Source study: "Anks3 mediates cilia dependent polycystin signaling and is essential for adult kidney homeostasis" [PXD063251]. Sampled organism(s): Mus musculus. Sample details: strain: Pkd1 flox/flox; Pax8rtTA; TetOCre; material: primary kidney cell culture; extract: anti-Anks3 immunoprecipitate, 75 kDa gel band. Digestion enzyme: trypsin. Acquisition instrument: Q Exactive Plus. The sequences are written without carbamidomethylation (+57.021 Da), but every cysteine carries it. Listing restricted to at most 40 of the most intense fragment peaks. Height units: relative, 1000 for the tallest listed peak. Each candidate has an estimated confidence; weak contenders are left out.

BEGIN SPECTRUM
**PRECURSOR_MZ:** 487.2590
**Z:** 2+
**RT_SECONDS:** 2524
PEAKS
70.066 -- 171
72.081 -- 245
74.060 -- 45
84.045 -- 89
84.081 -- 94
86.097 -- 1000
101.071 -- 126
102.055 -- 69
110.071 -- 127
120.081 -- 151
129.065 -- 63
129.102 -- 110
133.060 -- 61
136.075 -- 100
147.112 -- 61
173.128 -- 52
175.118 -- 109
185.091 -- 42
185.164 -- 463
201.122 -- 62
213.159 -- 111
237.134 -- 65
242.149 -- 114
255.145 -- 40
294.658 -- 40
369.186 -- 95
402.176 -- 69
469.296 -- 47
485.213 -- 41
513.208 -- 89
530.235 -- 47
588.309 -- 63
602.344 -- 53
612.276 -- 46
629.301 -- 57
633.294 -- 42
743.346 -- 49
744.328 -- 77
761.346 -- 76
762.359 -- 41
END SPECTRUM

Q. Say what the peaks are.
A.
- 72.081: Imm-V
- 74.060: Imm-T
- 84.045: Imm-Q-NH3
- 86.097: Imm-L/I
- 101.071: Imm-Q
- 110.071: Imm-H
- 133.060: y1
- 136.075: Imm-Y
- 185.164: a2
- 213.159: b2
- 237.134: int. HV
- 369.186: y3
- 402.176: int. TYH
- 530.235: int. QTYH
- 588.309: b5-NH3
- 633.294: y5
- 743.346: y6-H2O
- 744.328: y6-NH3
- 761.346: y6

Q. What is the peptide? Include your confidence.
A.
1. IVQTYHVN | 95%

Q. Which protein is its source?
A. Alpha-actinin-1 (Actn1, Q7TPR4), residues 578 to 585.

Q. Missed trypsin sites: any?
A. No, none.